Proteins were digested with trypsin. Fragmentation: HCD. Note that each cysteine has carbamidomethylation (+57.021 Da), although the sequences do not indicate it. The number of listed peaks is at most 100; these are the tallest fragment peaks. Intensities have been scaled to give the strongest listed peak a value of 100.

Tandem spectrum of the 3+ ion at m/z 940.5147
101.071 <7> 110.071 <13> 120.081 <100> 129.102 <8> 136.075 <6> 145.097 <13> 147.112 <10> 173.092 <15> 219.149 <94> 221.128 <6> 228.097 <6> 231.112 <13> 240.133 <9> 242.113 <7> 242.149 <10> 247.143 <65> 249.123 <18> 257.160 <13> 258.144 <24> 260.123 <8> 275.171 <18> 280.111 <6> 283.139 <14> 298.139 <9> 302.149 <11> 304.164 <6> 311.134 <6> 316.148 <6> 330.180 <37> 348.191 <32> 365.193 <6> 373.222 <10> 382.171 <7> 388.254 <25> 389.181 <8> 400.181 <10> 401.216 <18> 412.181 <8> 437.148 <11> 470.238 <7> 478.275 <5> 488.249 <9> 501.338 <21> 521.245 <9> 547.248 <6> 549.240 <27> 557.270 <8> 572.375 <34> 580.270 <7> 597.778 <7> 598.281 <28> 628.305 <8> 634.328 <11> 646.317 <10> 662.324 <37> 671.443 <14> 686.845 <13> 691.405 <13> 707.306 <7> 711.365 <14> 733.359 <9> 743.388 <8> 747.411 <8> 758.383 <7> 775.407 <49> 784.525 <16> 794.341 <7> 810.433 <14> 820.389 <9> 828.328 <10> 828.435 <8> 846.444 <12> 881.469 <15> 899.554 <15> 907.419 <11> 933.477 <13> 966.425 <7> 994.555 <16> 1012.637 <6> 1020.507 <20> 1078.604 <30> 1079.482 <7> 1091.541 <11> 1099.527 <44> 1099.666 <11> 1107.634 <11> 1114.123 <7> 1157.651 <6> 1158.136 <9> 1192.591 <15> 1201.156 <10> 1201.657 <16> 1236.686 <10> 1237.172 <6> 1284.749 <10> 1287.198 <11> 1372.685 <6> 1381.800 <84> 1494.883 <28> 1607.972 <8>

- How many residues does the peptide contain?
  It contains 27 residues.

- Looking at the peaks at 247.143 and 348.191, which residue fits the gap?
  Observed 101.048, residue mass 101.048, matched to threonine (T).

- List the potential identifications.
  VFTASSAPAENHILPGQSIDLVALLQK
Conf.: 99%

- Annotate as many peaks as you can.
  147.112 -> y1 +K, 275.171 -> y2 +Q, 388.254 -> y3 +L, 501.338 -> y4 +L, 572.375 -> y5 +A, 671.443 -> y6 +V, 784.525 -> y7 +L, 899.554 -> y8 +D, 1012.637 -> y9 +I, 1099.666 -> y10 +S, 1284.749 -> y12 +GQ, 1381.800 -> y13 +P, 691.405 -> y13^2, 1494.883 -> y14 +L, 1607.972 -> y15 +I, 994.555 -> y18^2 +ENH, 1078.604 -> y20^2 +PA, 1114.123 -> y21^2 +A, 1201.156 -> y23^2 +SS, 1287.198 -> y25^2 +TA, 247.143 -> b2 +VF, 348.191 -> b3 +T, 129.102 -> y1-H2O, 257.160 -> y2-H2O, 258.144 -> y2-NH3, 330.180 -> b3-H2O, 401.216 -> b4-H2O, 488.249 -> b5-H2O, 646.317 -> b7-H2O, 597.778 -> b12-H2O^2, 219.149 -> a2, 145.097 -> internal TA-CO, 173.092 -> internal TA, 221.128 -> internal FT-CO, 231.112 -> internal FT-H2O, 240.133 -> internal APA, 242.113 -> internal TAS-H2O, 242.149 -> internal LQ, 249.123 -> internal FT, 260.123 -> internal TAS, 283.139 -> internal PGQ, 298.139 -> internal PAE, 316.148 -> internal SID, 365.193 -> internal NHI, 412.181 -> internal PAEN, 478.275 -> internal NHIL, 549.240 -> internal PAENH, 598.281 -> internal PGQSID, 662.324 -> internal PAENHI, 101.071 -> imm(Q), 110.071 -> imm(H), 120.081 -> imm(F), 1201.657 -> y23^2 13C

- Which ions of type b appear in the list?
  b2 and b3.

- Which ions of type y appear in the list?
  y1, y2, y3, y4, y5, y6, y7, y8, y9, y10, y12, y13, y14, y15, y18, y20, y21, y23 and y25.

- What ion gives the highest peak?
  m/z 120.081: imm(F), the immonium ion of phenylalanine.

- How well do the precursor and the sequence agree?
  That is an error of -0.2 ppm, since the calculated m/z is 940.5149.